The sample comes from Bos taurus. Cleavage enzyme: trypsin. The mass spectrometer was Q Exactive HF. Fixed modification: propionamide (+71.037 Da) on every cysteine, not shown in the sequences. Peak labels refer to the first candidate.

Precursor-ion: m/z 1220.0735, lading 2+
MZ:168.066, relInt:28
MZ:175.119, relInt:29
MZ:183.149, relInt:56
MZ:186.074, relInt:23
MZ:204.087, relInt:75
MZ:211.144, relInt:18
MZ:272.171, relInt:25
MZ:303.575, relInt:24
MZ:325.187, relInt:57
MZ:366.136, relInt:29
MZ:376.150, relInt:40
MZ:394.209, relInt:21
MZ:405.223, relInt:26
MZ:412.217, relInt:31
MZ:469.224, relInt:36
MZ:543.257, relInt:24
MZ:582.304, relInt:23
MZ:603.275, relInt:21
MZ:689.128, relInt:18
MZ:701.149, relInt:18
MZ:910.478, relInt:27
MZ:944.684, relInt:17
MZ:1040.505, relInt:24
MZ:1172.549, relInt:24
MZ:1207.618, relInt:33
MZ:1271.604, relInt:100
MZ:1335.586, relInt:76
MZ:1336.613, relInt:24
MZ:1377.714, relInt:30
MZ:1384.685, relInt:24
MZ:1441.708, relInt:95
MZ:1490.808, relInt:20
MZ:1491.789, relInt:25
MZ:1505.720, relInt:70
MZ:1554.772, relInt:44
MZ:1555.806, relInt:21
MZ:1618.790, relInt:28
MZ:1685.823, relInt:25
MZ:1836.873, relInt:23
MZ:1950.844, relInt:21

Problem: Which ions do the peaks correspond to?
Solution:
  175.119 y1
  469.224 y3
  582.304 y4
  910.478 y7
  1172.549 y9
  1335.586 y10
  1505.720 y12
  1618.790 y13
  1836.873 y15
  376.150 b3
  603.275 b5
  405.223 y3-CH4SO
  1271.604 y10-CH4SO
  1384.685 y11-CH4SO
  1441.708 y12-CH4SO
  325.187 int(PIN)
  412.217 int(PINS)
  543.257 int(PINSM)

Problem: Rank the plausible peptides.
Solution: YDPINSMLGIYM[Oxidation]DTLNIFM[Oxidation]R 0.99

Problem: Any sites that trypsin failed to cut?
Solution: Zero.

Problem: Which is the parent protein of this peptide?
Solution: Growth hormone inducible transmembrane protein (GHITM, Q3SZK3), residues 313 to 332.

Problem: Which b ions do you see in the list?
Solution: b3 and b5.

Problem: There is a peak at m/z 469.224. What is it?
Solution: Ion: y3. m/z: 469.224. Corresponds to the last 3 residues (FMR), charge 1+.